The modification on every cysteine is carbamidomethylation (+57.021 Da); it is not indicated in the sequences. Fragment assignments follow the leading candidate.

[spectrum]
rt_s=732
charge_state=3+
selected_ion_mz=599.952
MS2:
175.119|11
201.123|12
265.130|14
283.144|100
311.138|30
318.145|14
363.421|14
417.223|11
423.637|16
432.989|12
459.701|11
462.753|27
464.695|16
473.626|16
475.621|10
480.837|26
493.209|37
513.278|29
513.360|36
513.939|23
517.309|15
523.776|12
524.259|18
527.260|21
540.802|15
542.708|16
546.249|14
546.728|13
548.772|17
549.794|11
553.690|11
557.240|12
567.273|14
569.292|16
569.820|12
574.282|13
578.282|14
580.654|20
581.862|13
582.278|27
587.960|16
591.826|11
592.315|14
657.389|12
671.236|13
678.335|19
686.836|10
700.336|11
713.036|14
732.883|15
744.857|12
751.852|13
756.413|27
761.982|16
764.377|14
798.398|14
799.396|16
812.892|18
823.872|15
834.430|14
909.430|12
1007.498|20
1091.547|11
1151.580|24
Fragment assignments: none made
Sequences that fit: no reliable match
Measured neutral mass: 1796.834 Da

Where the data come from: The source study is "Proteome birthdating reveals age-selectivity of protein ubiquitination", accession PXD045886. The sample under study is from Homo sapiens. The study develops proteome birthdating, which barcodes proteins by their time of synthesis with NeuCode isotopic lysine labels, to measure turnover and the age distribution of ubiquitinated proteins in human cells. These two runs are vehicle (DMSO) treated replicates. Conditions of this sample: treatment: vehicle (DMSO). The sample was digested using trypsin. The instrument was Orbitrap Fusion Lumos, and the fragmentation method was HCD.